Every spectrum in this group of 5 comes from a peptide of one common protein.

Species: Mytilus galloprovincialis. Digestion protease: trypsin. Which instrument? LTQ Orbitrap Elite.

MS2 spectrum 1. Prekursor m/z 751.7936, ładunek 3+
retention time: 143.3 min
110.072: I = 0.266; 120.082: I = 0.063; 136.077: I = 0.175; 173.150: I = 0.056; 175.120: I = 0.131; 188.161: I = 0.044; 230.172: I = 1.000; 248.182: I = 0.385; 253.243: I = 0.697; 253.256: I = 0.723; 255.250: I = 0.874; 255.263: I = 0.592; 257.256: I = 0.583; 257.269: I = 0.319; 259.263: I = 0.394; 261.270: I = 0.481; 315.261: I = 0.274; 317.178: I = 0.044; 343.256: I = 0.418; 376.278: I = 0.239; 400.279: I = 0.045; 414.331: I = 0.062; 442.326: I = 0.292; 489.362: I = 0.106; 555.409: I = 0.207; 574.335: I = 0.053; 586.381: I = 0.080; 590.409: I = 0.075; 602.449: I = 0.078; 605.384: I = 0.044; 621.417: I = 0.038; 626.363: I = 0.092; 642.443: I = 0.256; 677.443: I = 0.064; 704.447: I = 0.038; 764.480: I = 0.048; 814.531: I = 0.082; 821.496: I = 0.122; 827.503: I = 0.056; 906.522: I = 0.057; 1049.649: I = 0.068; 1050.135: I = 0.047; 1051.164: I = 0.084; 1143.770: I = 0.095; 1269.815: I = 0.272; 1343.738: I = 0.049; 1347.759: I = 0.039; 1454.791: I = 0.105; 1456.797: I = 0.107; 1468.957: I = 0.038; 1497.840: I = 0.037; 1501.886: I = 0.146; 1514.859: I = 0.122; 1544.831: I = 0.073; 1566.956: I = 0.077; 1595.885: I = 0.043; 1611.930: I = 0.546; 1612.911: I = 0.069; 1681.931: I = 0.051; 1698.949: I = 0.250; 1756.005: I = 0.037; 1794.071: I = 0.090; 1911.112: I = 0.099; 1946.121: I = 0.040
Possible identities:
1) [TMT6plex]-IVISPPNMK[TMT6plex]QITNAIR (prob. 99%)
Fragment matches:
110.072: I = 0.266 ?; 120.082: I = 0.063 ?; 136.077: I = 0.175 ?; 173.150: I = 0.056 ?; 175.120: I = 0.131 y1; 188.161: I = 0.044 ?; 230.172: I = 1.000 cleaved tag; 248.182: I = 0.385 ?; 253.243: I = 0.697 ?; 253.256: I = 0.723 ?; 255.250: I = 0.874 ?; 255.263: I = 0.592 ?; 257.256: I = 0.583 ?; 257.269: I = 0.319 ?; 259.263: I = 0.394 ?; 261.270: I = 0.481 ?; 315.261: I = 0.274 a1; 317.178: I = 0.044 ?; 343.256: I = 0.418 b1; 376.278: I = 0.239 ?; 400.279: I = 0.045 ?; 414.331: I = 0.062 a2; 442.326: I = 0.292 b2; 489.362: I = 0.106 ?; 555.409: I = 0.207 b3; 574.335: I = 0.053 y5; 586.381: I = 0.080 ?; 590.409: I = 0.075 ?; 602.449: I = 0.078 ?; 605.384: I = 0.044 ?; 621.417: I = 0.038 ?; 626.363: I = 0.092 ?; 642.443: I = 0.256 b4; 677.443: I = 0.064 ?; 704.447: I = 0.038 ?; 764.480: I = 0.048 ?; 814.531: I = 0.082 ?; 821.496: I = 0.122 ?; 827.503: I = 0.056 ?; 906.522: I = 0.057 y14^2+; 1049.649: I = 0.068 ?; 1050.135: I = 0.047 ?; 1051.164: I = 0.084 ?; 1143.770: I = 0.095 ?; 1269.815: I = 0.272 ?; 1343.738: I = 0.049 ?; 1347.759: I = 0.039 ?; 1454.791: I = 0.105 ?; 1456.797: I = 0.107 ?; 1468.957: I = 0.038 ?; 1497.840: I = 0.037 y11-NH3; 1501.886: I = 0.146 ?; 1514.859: I = 0.122 ?; 1544.831: I = 0.073 ?; 1566.956: I = 0.077 b10; 1595.885: I = 0.043 ?; 1611.930: I = 0.546 y12; 1612.911: I = 0.069 ?; 1681.931: I = 0.051 y13-NH3; 1698.949: I = 0.250 y13; 1756.005: I = 0.037 ?; 1794.071: I = 0.090 ?; 1911.112: I = 0.099 y15; 1946.121: I = 0.040 ?

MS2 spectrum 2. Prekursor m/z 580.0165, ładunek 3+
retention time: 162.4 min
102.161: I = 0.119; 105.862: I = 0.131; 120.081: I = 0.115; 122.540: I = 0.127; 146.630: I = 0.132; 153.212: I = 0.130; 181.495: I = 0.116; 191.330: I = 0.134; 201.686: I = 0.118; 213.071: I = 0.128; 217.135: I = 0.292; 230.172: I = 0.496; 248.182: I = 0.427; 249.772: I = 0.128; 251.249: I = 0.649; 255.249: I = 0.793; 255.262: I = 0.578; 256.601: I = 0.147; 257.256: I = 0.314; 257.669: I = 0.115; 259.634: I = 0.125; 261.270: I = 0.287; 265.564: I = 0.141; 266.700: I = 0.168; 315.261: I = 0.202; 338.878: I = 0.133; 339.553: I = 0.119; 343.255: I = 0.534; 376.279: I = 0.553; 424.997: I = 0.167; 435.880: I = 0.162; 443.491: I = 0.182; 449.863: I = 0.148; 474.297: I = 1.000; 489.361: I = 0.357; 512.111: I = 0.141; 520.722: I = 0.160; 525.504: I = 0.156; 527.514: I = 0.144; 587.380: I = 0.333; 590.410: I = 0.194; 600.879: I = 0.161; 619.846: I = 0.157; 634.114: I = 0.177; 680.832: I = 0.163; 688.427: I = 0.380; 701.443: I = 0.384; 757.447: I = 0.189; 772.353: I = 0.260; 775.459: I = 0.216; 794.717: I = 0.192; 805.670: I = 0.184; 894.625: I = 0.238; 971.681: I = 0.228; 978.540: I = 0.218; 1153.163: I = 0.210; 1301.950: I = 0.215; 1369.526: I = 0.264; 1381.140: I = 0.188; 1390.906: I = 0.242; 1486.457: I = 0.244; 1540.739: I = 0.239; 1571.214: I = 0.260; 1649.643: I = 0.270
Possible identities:
1) [TMT6plex]-LMLTSPFETIK[TMT6plex] (prob. 99%)
Fragment matches:
102.161: I = 0.119 ?; 105.862: I = 0.131 ?; 120.081: I = 0.115 immonium F; 122.540: I = 0.127 ?; 146.630: I = 0.132 ?; 153.212: I = 0.130 ?; 181.495: I = 0.116 ?; 191.330: I = 0.134 ?; 201.686: I = 0.118 ?; 213.071: I = 0.128 ?; 217.135: I = 0.292 ?; 230.172: I = 0.496 cleaved tag; 248.182: I = 0.427 ?; 249.772: I = 0.128 ?; 251.249: I = 0.649 ?; 255.249: I = 0.793 ?; 255.262: I = 0.578 ?; 256.601: I = 0.147 ?; 257.256: I = 0.314 ?; 257.669: I = 0.115 ?; 259.634: I = 0.125 ?; 261.270: I = 0.287 ?; 265.564: I = 0.141 ?; 266.700: I = 0.168 ?; 315.261: I = 0.202 a1; 338.878: I = 0.133 ?; 339.553: I = 0.119 ?; 343.255: I = 0.534 b1; 376.279: I = 0.553 y1; 424.997: I = 0.167 ?; 435.880: I = 0.162 ?; 443.491: I = 0.182 ?; 449.863: I = 0.148 ?; 474.297: I = 1.000 b2; 489.361: I = 0.357 y2; 512.111: I = 0.141 ?; 520.722: I = 0.160 ?; 525.504: I = 0.156 ?; 527.514: I = 0.144 ?; 587.380: I = 0.333 b3; 590.410: I = 0.194 y3; 600.879: I = 0.161 ?; 619.846: I = 0.157 ?; 634.114: I = 0.177 ?; 680.832: I = 0.163 ?; 688.427: I = 0.380 b4; 701.443: I = 0.384 y4-H2O; 757.447: I = 0.189 b5-H2O; 772.353: I = 0.260 ?; 775.459: I = 0.216 b5; 794.717: I = 0.192 ?; 805.670: I = 0.184 ?; 894.625: I = 0.238 ?; 971.681: I = 0.228 ?; 978.540: I = 0.218 ?; 1153.163: I = 0.210 ?; 1301.950: I = 0.215 ?; 1369.526: I = 0.264 ?; 1381.140: I = 0.188 ?; 1390.906: I = 0.242 ?; 1486.457: I = 0.244 ?; 1540.739: I = 0.239 ?; 1571.214: I = 0.260 ?; 1649.643: I = 0.270 ?

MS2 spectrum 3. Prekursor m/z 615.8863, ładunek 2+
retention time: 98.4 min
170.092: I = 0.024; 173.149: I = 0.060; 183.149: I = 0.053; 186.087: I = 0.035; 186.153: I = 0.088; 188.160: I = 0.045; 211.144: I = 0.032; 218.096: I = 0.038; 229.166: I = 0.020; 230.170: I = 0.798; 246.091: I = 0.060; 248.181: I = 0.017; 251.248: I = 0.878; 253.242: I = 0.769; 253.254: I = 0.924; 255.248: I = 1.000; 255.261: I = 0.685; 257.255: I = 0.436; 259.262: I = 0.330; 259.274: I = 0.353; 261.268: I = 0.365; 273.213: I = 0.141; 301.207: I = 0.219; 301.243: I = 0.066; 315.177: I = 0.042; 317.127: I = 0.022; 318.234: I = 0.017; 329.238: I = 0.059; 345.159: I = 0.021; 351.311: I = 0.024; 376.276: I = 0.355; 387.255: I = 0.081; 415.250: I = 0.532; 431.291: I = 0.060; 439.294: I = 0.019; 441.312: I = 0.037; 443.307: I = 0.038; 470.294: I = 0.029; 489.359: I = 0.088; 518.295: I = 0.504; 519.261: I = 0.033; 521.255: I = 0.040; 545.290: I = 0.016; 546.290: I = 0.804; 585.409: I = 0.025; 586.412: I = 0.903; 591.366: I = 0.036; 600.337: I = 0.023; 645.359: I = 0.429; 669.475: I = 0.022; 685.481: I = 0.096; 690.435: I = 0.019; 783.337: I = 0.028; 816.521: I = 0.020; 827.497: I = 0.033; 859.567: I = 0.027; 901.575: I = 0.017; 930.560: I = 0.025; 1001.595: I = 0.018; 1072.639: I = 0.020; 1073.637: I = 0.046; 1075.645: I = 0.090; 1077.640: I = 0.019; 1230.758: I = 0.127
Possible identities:
1) [TMT6plex]-ANMVPIK[TMT6plex] (prob. 99%)
Fragment matches:
170.092: I = 0.024 ?; 173.149: I = 0.060 ?; 183.149: I = 0.053 ?; 186.087: I = 0.035 ?; 186.153: I = 0.088 ?; 188.160: I = 0.045 ?; 211.144: I = 0.032 ?; 218.096: I = 0.038 ?; 229.166: I = 0.020 ?; 230.170: I = 0.798 cleaved tag; 246.091: I = 0.060 ?; 248.181: I = 0.017 ?; 251.248: I = 0.878 ?; 253.242: I = 0.769 ?; 253.254: I = 0.924 ?; 255.248: I = 1.000 ?; 255.261: I = 0.685 ?; 257.255: I = 0.436 ?; 259.262: I = 0.330 ?; 259.274: I = 0.353 ?; 261.268: I = 0.365 ?; 273.213: I = 0.141 a1; 301.207: I = 0.219 b1; 301.243: I = 0.066 ?; 315.177: I = 0.042 ?; 317.127: I = 0.022 ?; 318.234: I = 0.017 ?; 329.238: I = 0.059 ?; 345.159: I = 0.021 internal NMV; 351.311: I = 0.024 ?; 376.276: I = 0.355 y1; 387.255: I = 0.081 a2; 415.250: I = 0.532 b2; 431.291: I = 0.060 ?; 439.294: I = 0.019 ?; 441.312: I = 0.037 ?; 443.307: I = 0.038 ?; 470.294: I = 0.029 ?; 489.359: I = 0.088 y2; 518.295: I = 0.504 a3; 519.261: I = 0.033 ?; 521.255: I = 0.040 ?; 545.290: I = 0.016 ?; 546.290: I = 0.804 b3; 585.409: I = 0.025 ?; 586.412: I = 0.903 y3; 591.366: I = 0.036 ?; 600.337: I = 0.023 ?; 645.359: I = 0.429 b4; 669.475: I = 0.022 ?; 685.481: I = 0.096 y4; 690.435: I = 0.019 ?; 783.337: I = 0.028 ?; 816.521: I = 0.020 y5; 827.497: I = 0.033 ?; 859.567: I = 0.027 ?; 901.575: I = 0.017 ?; 930.560: I = 0.025 y6; 1001.595: I = 0.018 ?; 1072.639: I = 0.020 ?; 1073.637: I = 0.046 ?; 1075.645: I = 0.090 ?; 1077.640: I = 0.019 ?; 1230.758: I = 0.127 prec

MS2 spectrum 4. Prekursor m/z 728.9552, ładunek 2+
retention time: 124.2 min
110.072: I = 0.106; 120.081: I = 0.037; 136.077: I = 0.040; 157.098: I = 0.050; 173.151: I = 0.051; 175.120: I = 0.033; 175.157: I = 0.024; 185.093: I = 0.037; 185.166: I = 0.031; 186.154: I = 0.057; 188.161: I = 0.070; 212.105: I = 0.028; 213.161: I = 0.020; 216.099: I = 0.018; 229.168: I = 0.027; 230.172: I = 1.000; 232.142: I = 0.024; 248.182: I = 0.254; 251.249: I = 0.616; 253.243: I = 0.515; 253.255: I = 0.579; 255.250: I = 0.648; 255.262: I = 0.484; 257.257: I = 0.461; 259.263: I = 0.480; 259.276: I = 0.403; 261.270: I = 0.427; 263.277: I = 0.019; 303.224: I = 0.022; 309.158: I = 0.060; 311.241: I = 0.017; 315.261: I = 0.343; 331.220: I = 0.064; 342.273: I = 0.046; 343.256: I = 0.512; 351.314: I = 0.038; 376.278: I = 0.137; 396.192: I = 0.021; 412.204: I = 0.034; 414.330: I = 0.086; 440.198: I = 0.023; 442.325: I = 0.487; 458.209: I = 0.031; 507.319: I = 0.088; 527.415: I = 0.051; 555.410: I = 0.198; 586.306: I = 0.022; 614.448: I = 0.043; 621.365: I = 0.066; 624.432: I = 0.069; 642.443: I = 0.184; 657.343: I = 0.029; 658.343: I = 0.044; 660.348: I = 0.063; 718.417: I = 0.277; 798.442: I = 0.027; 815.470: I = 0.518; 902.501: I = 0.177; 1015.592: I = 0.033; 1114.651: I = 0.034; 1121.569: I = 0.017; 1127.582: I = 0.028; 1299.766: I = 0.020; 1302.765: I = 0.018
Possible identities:
1) [TMT6plex]-IVISPPNMK[TMT6plex] (prob. 99%)
Fragment matches:
110.072: I = 0.106 ?; 120.081: I = 0.037 ?; 136.077: I = 0.040 ?; 157.098: I = 0.050 ?; 173.151: I = 0.051 ?; 175.120: I = 0.033 ?; 175.157: I = 0.024 ?; 185.093: I = 0.037 ?; 185.166: I = 0.031 ?; 186.154: I = 0.057 ?; 188.161: I = 0.070 ?; 212.105: I = 0.028 ?; 213.161: I = 0.020 ?; 216.099: I = 0.018 ?; 229.168: I = 0.027 ?; 230.172: I = 1.000 cleaved tag; 232.142: I = 0.024 ?; 248.182: I = 0.254 ?; 251.249: I = 0.616 ?; 253.243: I = 0.515 ?; 253.255: I = 0.579 ?; 255.250: I = 0.648 ?; 255.262: I = 0.484 ?; 257.257: I = 0.461 ?; 259.263: I = 0.480 ?; 259.276: I = 0.403 ?; 261.270: I = 0.427 ?; 263.277: I = 0.019 ?; 303.224: I = 0.022 ?; 309.158: I = 0.060 internal PPN; 311.241: I = 0.017 ?; 315.261: I = 0.343 a1; 331.220: I = 0.064 ?; 342.273: I = 0.046 ?; 343.256: I = 0.512 b1; 351.314: I = 0.038 ?; 376.278: I = 0.137 y1; 396.192: I = 0.021 internal SPPN; 412.204: I = 0.034 ?; 414.330: I = 0.086 a2; 440.198: I = 0.023 internal PPNM; 442.325: I = 0.487 b2; 458.209: I = 0.031 ?; 507.319: I = 0.088 y2; 527.415: I = 0.051 a3; 555.410: I = 0.198 b3; 586.306: I = 0.022 ?; 614.448: I = 0.043 a4; 621.365: I = 0.066 y3; 624.432: I = 0.069 b4-H2O; 642.443: I = 0.184 b4; 657.343: I = 0.029 ?; 658.343: I = 0.044 ?; 660.348: I = 0.063 ?; 718.417: I = 0.277 y4; 798.442: I = 0.027 y5-NH3; 815.470: I = 0.518 y5; 902.501: I = 0.177 y6; 1015.592: I = 0.033 y7; 1114.651: I = 0.034 y8; 1121.569: I = 0.017 ?; 1127.582: I = 0.028 ?; 1299.766: I = 0.020 ?; 1302.765: I = 0.018 ?

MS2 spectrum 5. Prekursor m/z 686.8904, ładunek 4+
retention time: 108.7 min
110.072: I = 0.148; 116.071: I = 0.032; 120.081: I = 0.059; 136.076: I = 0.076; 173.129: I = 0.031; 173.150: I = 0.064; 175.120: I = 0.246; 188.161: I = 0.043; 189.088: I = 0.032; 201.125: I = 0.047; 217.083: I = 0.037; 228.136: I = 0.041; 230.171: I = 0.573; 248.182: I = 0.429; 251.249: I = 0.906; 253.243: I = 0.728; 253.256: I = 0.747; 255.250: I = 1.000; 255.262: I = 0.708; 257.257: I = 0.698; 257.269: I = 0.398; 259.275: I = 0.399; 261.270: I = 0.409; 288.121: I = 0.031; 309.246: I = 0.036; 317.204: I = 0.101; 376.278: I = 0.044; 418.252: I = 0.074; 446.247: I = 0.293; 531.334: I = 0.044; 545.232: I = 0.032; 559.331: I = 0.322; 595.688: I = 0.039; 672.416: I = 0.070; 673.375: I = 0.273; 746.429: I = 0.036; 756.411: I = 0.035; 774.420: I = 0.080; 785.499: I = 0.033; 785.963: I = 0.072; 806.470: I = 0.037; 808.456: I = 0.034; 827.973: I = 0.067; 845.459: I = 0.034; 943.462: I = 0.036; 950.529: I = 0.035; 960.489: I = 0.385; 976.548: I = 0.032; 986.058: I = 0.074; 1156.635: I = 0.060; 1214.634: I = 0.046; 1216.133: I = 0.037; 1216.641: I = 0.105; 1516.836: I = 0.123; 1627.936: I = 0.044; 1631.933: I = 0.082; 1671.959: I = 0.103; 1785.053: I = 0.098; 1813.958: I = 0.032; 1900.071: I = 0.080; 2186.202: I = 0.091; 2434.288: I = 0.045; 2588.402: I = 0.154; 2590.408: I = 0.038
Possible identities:
1) [TMT6plex]-SELNTADITGK[TMT6plex]YSGK[TMT6plex]MSVR (prob. 99%)
Fragment matches:
110.072: I = 0.148 ?; 116.071: I = 0.032 ?; 120.081: I = 0.059 ?; 136.076: I = 0.076 immonium Y; 173.129: I = 0.031 ?; 173.150: I = 0.064 ?; 175.120: I = 0.246 y1; 188.161: I = 0.043 ?; 189.088: I = 0.032 ?; 201.125: I = 0.047 ?; 217.083: I = 0.037 ?; 228.136: I = 0.041 ?; 230.171: I = 0.573 cleaved tag; 248.182: I = 0.429 ?; 251.249: I = 0.906 ?; 253.243: I = 0.728 ?; 253.256: I = 0.747 ?; 255.250: I = 1.000 ?; 255.262: I = 0.708 ?; 257.257: I = 0.698 ?; 257.269: I = 0.398 ?; 259.275: I = 0.399 ?; 261.270: I = 0.409 ?; 288.121: I = 0.031 internal TAD; 309.246: I = 0.036 ?; 317.204: I = 0.101 b1; 376.278: I = 0.044 ?; 418.252: I = 0.074 a2; 446.247: I = 0.293 b2; 531.334: I = 0.044 a3; 545.232: I = 0.032 ?; 559.331: I = 0.322 b3; 595.688: I = 0.039 y12^3+; 672.416: I = 0.070 ?; 673.375: I = 0.273 b4; 746.429: I = 0.036 a5; 756.411: I = 0.035 b5-H2O; 774.420: I = 0.080 b5; 785.499: I = 0.033 ?; 785.963: I = 0.072 y10^2+; 806.470: I = 0.037 ?; 808.456: I = 0.034 ?; 827.973: I = 0.067 y11-NH3^2+; 845.459: I = 0.034 b6; 943.462: I = 0.036 b7-NH3; 950.529: I = 0.035 y13^2+; 960.489: I = 0.385 b7; 976.548: I = 0.032 y7-NH3; 986.058: I = 0.074 y14^2+; 1156.635: I = 0.060 y8; 1214.634: I = 0.046 b10-NH3; 1216.133: I = 0.037 ?; 1216.641: I = 0.105 ?; 1516.836: I = 0.123 ?; 1627.936: I = 0.044 ?; 1631.933: I = 0.082 ?; 1671.959: I = 0.103 y11; 1785.053: I = 0.098 y12; 1813.958: I = 0.032 ?; 1900.071: I = 0.080 y13; 2186.202: I = 0.091 y16; 2434.288: I = 0.045 ?; 2588.402: I = 0.154 ?; 2590.408: I = 0.038 ?

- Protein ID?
  Uncharacterized protein (MGAL_10B007857, A0A8B6DKJ4).

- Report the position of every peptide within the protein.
  LMLTSPFETIK (52-62), SELNTADITGKYSGKMSVR (314-332), ANMVPIK (420-426), IVISPPNMK (529-537), IVISPPNMKQITNAIR (529-544).

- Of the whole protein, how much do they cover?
  Of 576 residues, they cover 53 (9%).